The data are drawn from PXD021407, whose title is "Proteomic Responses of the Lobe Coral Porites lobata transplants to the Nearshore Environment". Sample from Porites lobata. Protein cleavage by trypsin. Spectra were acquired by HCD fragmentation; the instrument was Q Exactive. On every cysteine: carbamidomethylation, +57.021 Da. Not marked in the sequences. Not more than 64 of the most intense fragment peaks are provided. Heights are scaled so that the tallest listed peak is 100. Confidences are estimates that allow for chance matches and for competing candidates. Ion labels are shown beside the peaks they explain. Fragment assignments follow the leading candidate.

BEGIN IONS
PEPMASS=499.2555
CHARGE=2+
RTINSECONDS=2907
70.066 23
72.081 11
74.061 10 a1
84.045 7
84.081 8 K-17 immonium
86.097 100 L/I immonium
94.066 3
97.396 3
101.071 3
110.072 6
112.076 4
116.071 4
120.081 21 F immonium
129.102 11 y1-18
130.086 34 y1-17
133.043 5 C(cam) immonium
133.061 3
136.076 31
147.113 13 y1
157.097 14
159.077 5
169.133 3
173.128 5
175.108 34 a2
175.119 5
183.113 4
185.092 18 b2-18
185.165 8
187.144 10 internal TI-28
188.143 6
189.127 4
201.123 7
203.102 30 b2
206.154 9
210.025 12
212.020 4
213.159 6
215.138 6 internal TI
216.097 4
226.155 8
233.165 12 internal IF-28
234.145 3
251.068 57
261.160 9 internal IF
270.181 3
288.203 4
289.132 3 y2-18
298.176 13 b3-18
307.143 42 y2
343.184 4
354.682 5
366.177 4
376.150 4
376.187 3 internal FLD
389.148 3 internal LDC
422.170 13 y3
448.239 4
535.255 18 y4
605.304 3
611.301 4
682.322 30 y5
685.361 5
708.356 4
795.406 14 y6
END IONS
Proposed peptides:
  TTIFLDCK | very high, 99%
Modified residues: only the fixed ones | Molecular formula: C44H72N10O14S | Precursor mass error: +1.4 ppm | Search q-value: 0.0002 | Source protein: Ubiquitin-like domain-containing protein (PLOB_00011447, A0ABN8NGH3) | Location: 7-14 | Organism: Porites lobata | Observed mass: 996.496 Da | Residues whose order the peaks leave open: none